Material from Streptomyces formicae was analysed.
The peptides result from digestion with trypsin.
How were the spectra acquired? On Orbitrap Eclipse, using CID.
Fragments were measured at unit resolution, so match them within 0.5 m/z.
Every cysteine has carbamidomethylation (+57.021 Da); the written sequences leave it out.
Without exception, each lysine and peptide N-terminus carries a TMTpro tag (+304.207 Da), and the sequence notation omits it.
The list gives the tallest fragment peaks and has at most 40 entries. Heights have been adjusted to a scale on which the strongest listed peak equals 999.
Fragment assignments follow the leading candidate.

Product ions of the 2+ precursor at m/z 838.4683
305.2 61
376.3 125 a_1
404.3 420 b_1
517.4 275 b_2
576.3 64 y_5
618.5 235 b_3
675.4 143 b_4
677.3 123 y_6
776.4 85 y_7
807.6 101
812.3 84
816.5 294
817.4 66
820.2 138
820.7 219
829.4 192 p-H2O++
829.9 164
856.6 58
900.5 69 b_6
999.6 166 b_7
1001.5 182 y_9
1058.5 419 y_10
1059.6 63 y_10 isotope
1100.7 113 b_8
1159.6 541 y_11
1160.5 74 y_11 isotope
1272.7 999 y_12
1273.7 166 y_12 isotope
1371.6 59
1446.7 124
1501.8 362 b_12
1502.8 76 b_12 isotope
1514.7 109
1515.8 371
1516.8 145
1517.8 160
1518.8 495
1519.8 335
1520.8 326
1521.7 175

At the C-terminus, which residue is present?
Arginine, i.e. R.

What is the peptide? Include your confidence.
- VLTGPQVTATNDR (0.99)

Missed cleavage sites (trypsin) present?
No site was missed.